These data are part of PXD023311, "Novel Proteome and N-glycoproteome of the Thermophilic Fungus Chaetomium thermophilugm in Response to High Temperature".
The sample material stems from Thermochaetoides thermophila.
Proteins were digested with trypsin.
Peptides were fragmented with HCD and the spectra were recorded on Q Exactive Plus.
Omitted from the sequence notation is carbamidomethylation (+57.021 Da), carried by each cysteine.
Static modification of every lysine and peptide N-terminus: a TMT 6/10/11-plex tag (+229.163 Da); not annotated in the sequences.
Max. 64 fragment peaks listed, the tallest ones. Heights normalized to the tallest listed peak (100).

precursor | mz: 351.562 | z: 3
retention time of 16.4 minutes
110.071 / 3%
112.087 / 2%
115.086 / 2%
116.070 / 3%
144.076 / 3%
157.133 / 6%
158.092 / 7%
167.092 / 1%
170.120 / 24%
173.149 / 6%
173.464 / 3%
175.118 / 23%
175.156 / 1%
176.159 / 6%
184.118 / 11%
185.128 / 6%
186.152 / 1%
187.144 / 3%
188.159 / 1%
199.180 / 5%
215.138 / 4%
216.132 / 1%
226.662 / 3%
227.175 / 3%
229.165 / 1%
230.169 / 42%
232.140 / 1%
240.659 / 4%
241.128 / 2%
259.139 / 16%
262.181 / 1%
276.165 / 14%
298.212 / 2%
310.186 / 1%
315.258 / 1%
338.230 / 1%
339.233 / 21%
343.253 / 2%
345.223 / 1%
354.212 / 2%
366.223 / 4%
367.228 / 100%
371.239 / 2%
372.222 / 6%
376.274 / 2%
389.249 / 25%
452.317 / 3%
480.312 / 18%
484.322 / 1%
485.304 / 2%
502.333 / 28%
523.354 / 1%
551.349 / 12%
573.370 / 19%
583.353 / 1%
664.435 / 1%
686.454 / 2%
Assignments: {"367.228": "b1", "230.169": "whole tag", "502.333": "y4", "389.249": "y3", "175.118": "y1", "339.233": "a1", "573.370": "y5", "480.312": "b2", "259.139": "y2-NH3", "276.165": "y2", "551.349": "b3", "184.118": "b1^2+", "158.092": "y1-NH3", "157.133": "internal-LA-CO", "185.128": "internal-LA", "372.222": "y3-NH3", "199.180": "internal-LL-CO", "215.138": "internal-LT", "240.659": "b2^2+", "227.175": "internal-LL", "110.071": "immonium H", "452.317": "a2", "187.144": "internal-LT-CO", "112.087": "immonium R-NH3", "485.304": "y4-NH3", "298.212": "internal-LAL", "686.454": "y6", "371.239": "y3-H2O", "523.354": "a3", "664.435": "b4", "484.322": "y4-H2O"}
What it could be:
1) HLALLTR 99%
Modified residues: only the fixed ones
Formula: C45[13C]4H86N13[15N]O11
Calculated monoisotopic mass: 1051.6705 Da
Intensity explained: 84%
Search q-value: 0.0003
Protein: WD40 domain-containing protein (CTHT_0026240, G0S6C2)
Residues: 156-162
Organism: Chaetomium thermophilum